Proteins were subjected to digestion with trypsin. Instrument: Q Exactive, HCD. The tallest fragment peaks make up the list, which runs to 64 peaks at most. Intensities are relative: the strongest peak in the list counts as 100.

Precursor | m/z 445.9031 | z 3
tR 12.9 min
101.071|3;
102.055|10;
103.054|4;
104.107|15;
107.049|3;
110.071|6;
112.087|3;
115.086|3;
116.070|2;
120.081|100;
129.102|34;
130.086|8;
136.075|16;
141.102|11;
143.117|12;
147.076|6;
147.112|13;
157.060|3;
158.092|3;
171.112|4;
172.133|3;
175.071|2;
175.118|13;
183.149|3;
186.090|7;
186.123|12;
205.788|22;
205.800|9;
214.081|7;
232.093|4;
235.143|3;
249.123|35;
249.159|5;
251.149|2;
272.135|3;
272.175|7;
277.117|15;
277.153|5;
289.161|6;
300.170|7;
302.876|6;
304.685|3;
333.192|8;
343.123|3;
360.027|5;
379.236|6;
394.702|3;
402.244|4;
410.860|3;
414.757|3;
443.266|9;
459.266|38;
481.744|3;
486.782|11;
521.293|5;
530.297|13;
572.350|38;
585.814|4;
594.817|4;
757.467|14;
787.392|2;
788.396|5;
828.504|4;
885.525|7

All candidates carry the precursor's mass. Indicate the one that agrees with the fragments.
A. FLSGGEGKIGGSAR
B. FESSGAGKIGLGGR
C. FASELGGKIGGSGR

Option B. Matched b and y ions by option: 3 for A, 15 for B and 2 for C.

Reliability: 0.99
Peak annotations: E immonium = 102.055; R-NH3 immonium = 112.087; F immonium = 120.081; int. IG-CO = 143.117; int. SS-CO = 147.076; int. SS-H2O = 157.060; y(1)-NH3+ = 158.092; int. IG = 171.112; int. SS = 175.071; y(1)+ = 175.118; int. GK = 186.123; int. SSG-H2O = 214.081; int. SSG = 232.093; a(2)+ = 249.123; y(3)-NH3+ = 272.135; b(2)+ = 277.117; y(3)+ = 289.161; y(8)++ = 379.236; y(4)+ = 402.244; y(9)++ = 414.757; y(10)++ = 443.266; y(5)+ = 459.266; y(11)++ = 486.782; y(12)-H2O++ = 521.293; y(12)++ = 530.297; y(6)+ = 572.350; y(13)-H2O++ = 585.814; y(13)++ = 594.817; y(8)+ = 757.467; y(9)+ = 828.504; y(10)+ = 885.525